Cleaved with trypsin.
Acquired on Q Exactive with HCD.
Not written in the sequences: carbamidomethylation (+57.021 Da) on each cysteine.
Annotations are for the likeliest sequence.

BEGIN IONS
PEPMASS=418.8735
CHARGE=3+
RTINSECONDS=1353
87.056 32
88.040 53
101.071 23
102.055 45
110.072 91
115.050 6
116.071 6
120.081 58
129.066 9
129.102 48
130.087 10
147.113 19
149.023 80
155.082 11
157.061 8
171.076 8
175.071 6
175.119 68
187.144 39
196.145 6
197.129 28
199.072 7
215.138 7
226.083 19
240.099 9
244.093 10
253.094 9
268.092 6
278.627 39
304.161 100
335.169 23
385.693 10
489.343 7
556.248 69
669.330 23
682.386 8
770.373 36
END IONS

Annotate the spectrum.
87.056: a1
88.040: imm D
101.071: imm Q
102.055: imm E
110.072: imm H
175.119: y1
187.144: internal LT-CO
197.129: internal LT-H2O
215.138: internal LT
226.083: b2-H2O
244.093: b2
253.094: internal HD
278.627: y4++
304.161: y2
335.169: y5++
385.693: y6++
556.248: y4
669.330: y5
770.373: y6

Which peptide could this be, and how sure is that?
NEQLTLHDER
Estimated probability: 0.99

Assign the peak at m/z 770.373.
For m/z 770.373, the assignment is y6: the last 6 residues (TLHDER), charge 1+.